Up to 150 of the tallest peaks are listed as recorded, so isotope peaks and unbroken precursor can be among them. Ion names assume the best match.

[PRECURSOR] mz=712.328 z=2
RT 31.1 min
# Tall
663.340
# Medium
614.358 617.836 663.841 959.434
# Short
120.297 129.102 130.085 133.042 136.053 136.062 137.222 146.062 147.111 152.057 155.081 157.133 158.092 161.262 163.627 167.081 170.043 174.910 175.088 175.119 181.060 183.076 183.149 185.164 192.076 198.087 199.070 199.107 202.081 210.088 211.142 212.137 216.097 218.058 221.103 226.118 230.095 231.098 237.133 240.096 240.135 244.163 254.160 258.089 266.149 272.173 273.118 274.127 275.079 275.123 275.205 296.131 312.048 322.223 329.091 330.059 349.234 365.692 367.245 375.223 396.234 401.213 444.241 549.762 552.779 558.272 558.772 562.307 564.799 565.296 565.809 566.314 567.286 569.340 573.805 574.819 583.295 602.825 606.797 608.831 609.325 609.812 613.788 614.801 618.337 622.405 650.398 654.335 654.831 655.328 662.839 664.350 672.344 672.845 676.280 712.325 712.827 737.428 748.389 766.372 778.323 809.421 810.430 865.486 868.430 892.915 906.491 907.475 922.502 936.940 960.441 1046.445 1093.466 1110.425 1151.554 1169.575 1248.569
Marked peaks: [(175.119, "y1"), (211.142, "b2"), (367.245, "b3"), (650.398, "b6"), (737.428, "b7"), (865.486, "b8"), (922.502, "b9"), (158.092, "y1-NH3"), (676.280, "y6-H3PO4"), (959.434, "y9-H3PO4"), (558.272, "y10-H3PO4++"), (606.797, "y11-H3PO4++"), (349.234, "b3-H2O"), (1151.554, "b11-H3PO4"), (183.149, "a2"), (622.405, "a6"), (663.340, "precursor-H3PO4++"), (712.325, "precursor++"), (198.087, "internal SQ-H2O"), (216.097, "internal SQ"), (218.058, "internal GC(cam)"), (254.160, "internal PR"), (273.118, "internal SQG"), (133.042, "imm. C(cam)"), (558.772, "y10-H3PO4++ isotope"), (663.841, "precursor-H3PO4++ isotope"), (712.827, "precursor++ isotope"), (960.441, "y9-H3PO4 isotope")]
Best candidate: IPRPSVSQGC(cam)S(ph)R (confidence 0.95)
Modifications: carbamidomethylation on C10 and phosphorylation on S11
Cleavages seen: 7 of 11
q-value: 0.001
Protein match: CLIP-associating protein 2 (Clasp2, Q8BRT1)
Residues: 525-536
Protein's organism: Mus musculus
Order not shown by the fragments: I1-P2, P4-V6, C10-S11

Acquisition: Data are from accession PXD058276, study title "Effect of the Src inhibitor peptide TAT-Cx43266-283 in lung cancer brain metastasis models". Taxon: Mus musculus. Sample details: extract: phosphopeptides (titanium dioxide enrichment). Protease used: trypsin. The experiment used Q Exactive as its mass spectrometer.